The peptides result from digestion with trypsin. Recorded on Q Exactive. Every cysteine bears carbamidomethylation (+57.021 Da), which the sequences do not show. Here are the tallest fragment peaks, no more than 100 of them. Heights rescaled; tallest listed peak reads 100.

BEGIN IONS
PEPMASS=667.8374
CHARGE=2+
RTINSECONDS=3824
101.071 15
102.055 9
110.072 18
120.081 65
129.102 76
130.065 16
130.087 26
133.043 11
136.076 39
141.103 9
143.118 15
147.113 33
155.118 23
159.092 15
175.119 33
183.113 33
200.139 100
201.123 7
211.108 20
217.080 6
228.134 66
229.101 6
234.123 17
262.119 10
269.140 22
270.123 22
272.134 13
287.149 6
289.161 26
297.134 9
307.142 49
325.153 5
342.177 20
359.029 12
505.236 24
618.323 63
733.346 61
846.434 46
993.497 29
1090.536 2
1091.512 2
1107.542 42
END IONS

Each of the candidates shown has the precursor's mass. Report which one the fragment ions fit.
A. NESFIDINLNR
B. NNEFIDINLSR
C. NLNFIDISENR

C, peptide NLNFIDISENR. Matched b and y ions stand at 2 for A, 1 for B and 10 for C.

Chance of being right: 99%
Labelled peaks: 175.119 (y_1), 289.161 (y_2), 505.236 (y_4), 618.323 (y_5), 733.346 (y_6), 846.434 (y_7), 993.497 (y_8), 1107.542 (y_9), 228.134 (b_2), 342.177 (b_3), 272.134 (y_2-NH3), 211.108 (b_2-NH3), 325.153 (b_3-NH3), 200.139 (a_2), 183.113 (IS-H2O internal), 201.123 (IS internal), 217.080 (SE internal), 234.123 (NF-CO internal), 262.119 (NF internal), 102.055 (immonium E), 120.081 (immonium F)